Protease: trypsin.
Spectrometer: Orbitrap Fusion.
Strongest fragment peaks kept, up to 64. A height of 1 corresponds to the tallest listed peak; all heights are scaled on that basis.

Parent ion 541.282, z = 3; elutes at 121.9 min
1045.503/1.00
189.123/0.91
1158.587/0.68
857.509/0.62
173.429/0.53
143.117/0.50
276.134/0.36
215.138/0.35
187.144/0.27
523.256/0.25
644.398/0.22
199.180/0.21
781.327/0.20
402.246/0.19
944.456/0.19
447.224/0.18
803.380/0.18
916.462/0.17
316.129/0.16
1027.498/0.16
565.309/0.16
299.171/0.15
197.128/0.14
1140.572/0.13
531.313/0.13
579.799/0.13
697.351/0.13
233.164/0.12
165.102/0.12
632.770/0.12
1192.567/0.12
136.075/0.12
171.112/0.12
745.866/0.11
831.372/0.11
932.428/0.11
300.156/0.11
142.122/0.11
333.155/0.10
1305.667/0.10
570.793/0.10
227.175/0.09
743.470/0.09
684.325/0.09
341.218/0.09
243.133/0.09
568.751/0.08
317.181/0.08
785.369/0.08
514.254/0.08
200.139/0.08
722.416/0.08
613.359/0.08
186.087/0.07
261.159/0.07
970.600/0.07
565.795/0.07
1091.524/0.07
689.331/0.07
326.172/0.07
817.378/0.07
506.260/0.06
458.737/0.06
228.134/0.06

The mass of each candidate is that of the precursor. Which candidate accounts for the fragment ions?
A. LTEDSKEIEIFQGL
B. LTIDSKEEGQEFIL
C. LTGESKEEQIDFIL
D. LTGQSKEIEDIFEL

It is A, LTEDSKEIEIFQGL.

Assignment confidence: near certain
Peaks accounted for: 171.112 y2-H2O+, 186.087 int(QG), 187.144 a2+, 189.123 y2+, 197.128 b2-H2O+, 215.138 b2+, 233.164 int(IF-CO), 243.133 int(EI), 261.159 int(IF), 276.134 int(FQ), 299.171 y3-H2O+, 300.156 y3-NH3+, 317.181 y3+, 326.172 b3-H2O+, 333.155 int(FQG), 447.224 y4-NH3+, 458.737 b8++, 514.254 b9-H2O++, 523.256 b9++, 570.793 b10-H2O++, 579.799 b10++, 745.866 b13++, 785.369 b7-H2O+, 803.380 b7+, 916.462 b8+, 1027.498 b9-H2O+, 1045.503 b9+, 1140.572 b10-H2O+, 1158.587 b10+, 1305.667 b11+